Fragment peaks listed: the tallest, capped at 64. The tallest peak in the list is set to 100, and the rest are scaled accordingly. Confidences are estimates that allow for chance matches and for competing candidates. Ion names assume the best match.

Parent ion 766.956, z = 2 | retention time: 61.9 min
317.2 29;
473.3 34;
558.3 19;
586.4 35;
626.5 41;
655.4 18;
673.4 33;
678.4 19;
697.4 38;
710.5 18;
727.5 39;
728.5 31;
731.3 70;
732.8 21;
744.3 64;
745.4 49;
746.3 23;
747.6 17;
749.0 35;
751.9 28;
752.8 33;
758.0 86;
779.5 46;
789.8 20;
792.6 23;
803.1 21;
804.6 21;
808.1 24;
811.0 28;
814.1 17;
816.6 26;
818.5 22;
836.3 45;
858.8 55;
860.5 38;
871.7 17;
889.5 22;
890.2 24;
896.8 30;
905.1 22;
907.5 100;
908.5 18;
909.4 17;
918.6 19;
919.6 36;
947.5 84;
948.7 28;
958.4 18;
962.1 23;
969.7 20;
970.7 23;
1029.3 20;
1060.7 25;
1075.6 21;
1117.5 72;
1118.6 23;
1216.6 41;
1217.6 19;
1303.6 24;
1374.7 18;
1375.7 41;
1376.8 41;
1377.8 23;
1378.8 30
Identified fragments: 317.2 -> b1; 473.3 -> b3; 558.3 -> a4; 586.4 -> b4; 626.5 -> y6; 655.4 -> b5-H2O; 673.4 -> b5; 697.4 -> y7; 758.0 -> precursor-H2O²⁺; 818.5 -> b6-H2O; 860.5 -> y8; 889.5 -> b7-H2O; 907.5 -> b7; 908.5 -> b7 13C; 947.5 -> y9; 1060.7 -> y10; 1075.6 -> b9; 1117.5 -> y11; 1118.6 -> y11 13C; 1216.6 -> y12; 1217.6 -> y12 13C
Candidates:
1. (+229.16)-SVGLSYAPALLGR | 99%
Modified residues: a TMT 6/10/11-plex tag on the N-terminus; Formula: C67[13C]4H118N17[15N]O19; Monoisotopic mass: 1531.8925 Da; Cleavages seen: 8 of 12; From protein: Solute carrier family 25 member 16 (Slc25a16, Q8C0K5); Residues: 215-227; Protein's organism: Mus musculus; Order not fixed by the main ion series: P8-A9, L10-R13

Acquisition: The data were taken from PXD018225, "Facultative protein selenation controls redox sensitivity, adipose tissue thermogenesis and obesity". Sample: Mus musculus. The digesting enzyme was trypsin. Fragmentation by CID; spectra measured on LTQ Orbitrap Velos. Expect fragment mass errors of up to 0.5 m/z.